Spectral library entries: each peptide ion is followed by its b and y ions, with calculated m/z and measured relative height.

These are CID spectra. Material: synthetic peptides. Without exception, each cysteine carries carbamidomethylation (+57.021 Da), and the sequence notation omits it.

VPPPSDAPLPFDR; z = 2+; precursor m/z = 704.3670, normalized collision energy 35
- 197.13 / 1% = b(2)
- 290.15 / 1% = y(2)
- 294.18 / 1% = b(3)
- 372.71 / 1% = y(6) 2+
- 391.23 / 1% = b(4)
- 408.22 / 1% = y(7) 2+
- 437.21 / 1% = y(3)
- 465.74 / 1% = y(8) 2+
- 478.27 / 1% = b(5)
- 509.25 / 1% = y(9) 2+
- 534.27 / 3% = y(4)
- 557.78 / 4% = y(10) 2+
- 593.29 / 5% = b(6)
- 606.31 / 100% = y(11) 2+
- 647.35 / 1% = y(5)
- 654.83 / 91% = y(12) 2+
- 664.33 / 2% = b(7)
- 744.40 / 6% = y(6)
- 761.38 / 1% = b(8)
- 815.44 / 12% = y(7)
- 874.47 / 2% = b(9)
- 930.47 / 1% = y(8)
- 971.52 / 1% = b(10)
- 1017.50 / 1% = y(9)
- 1114.55 / 7% = y(10)
- 1118.59 / 1% = b(11)
- 1211.61 / 37% = y(11)
- 1233.61 / 2% = b(12)
- 1308.66 / 1% = y(12)

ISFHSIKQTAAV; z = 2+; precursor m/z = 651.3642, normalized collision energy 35
- 189.12 / 1% = y(2)
- 201.12 / 1% = b(2)
- 260.16 / 1% = y(3)
- 309.18 / 1% = y(6) 2+
- 343.19 / 1% = b(6) 2+
- 348.19 / 1% = b(3)
- 361.21 / 1% = y(4)
- 407.23 / 2% = b(7) 2+
- 409.24 / 1% = y(8) 2+
- 471.26 / 4% = b(8) 2+
- 477.77 / 15% = y(9) 2+
- 485.25 / 9% = b(4)
- 489.27 / 3% = y(5)
- 521.79 / 7% = b(9) 2+
- 551.31 / 10% = y(10) 2+
- 557.31 / 55% = b(10) 2+
- 572.28 / 10% = b(5)
- 592.82 / 100% = b(11) 2+
- 594.82 / 10% = y(11) 2+
- 617.36 / 11% = y(6)
- 685.37 / 16% = b(6)
- 730.45 / 8% = y(7)
- 813.46 / 6% = b(7)
- 817.48 / 18% = y(8)
- 941.52 / 5% = b(8)
- 954.54 / 4% = y(9)
- 1042.57 / 4% = b(9)
- 1101.61 / 1% = y(10)
- 1113.61 / 5% = b(10)
- 1184.64 / 1% = b(11)
- 1188.64 / 1% = y(11)

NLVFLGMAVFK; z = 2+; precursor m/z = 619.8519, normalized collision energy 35
- 228.13 / 18% = b(2)
- 294.18 / 9% = y(2)
- 298.17 / 1% = y(5) 2+
- 327.20 / 42% = b(3)
- 383.22 / 1% = y(7) 2+
- 393.25 / 9% = y(3)
- 464.29 / 6% = y(4)
- 474.27 / 12% = b(4)
- 506.29 / 6% = y(9) 2+
- 562.83 / 3% = y(10) 2+
- 587.36 / 28% = b(5)
- 595.33 / 7% = y(5)
- 644.38 / 3% = b(6)
- 652.35 / 41% = y(6)
- 765.43 / 19% = y(7)
- 775.42 / 5% = b(7)
- 846.45 / 9% = b(8)
- 912.50 / 100% = y(8)
- 945.52 / 11% = b(9)
- 1011.57 / 61% = y(9)
- 1092.59 / 5% = b(10)
- 1124.65 / 1% = y(10)